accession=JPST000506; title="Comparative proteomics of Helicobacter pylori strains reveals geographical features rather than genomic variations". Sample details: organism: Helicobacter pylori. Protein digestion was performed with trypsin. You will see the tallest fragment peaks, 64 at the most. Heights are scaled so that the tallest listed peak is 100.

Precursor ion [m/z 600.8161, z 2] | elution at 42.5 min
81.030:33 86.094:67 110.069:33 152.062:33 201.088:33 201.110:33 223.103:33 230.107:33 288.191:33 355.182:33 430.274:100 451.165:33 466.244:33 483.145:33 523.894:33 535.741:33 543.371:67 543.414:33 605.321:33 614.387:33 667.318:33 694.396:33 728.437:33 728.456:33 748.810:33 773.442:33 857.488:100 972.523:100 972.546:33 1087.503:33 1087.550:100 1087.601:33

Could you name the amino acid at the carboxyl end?
Arginine (R)

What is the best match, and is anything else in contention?
- IDDENALAAIR: near certain

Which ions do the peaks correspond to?
86.09 L/I immonium | 430.27 y4 | 543.37 y5 | 614.39 y6 | 728.44 y7 | 857.49 y8 | 972.52 y9 | 1087.55 y10